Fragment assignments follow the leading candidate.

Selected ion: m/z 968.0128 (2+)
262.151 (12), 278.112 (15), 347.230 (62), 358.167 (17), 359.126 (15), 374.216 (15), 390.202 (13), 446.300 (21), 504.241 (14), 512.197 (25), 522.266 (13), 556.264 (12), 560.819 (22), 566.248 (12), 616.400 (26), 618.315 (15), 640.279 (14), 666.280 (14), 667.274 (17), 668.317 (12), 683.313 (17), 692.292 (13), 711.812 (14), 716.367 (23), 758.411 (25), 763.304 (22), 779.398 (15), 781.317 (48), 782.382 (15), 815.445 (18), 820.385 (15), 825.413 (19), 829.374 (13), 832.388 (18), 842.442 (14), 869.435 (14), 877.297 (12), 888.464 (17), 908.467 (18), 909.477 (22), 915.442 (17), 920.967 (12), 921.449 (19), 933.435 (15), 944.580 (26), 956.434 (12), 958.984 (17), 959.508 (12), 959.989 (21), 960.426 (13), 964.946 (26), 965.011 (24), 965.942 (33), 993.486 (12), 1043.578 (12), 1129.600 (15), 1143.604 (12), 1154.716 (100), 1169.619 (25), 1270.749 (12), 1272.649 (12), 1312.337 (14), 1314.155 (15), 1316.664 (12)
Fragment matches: y3 347.230 | y4 446.300 | y6 616.400 | y9 944.580 | y11 1154.716 | b5 667.274 | b6 781.317 | b6-H2O 763.304 | p-NH3++ 959.508
Ranking:
  EFFDQNPLSQIGLVSIK (prob. 90%)
Modifications: none; Formula: C89H139N21O27; Theoretical neutral mass: 1934.0149 Da; Explained intensity: 27%; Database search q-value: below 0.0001; Measured neutral mass: 1934.011 Da

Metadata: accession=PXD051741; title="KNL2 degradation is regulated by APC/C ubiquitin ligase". The sample was sourced from Arabidopsis thaliana. Sample conditions: extract: IgG bead affinity purification, in-gel tryptic digest. Proteins were cut into peptides with trypsin. Instrument: maXis.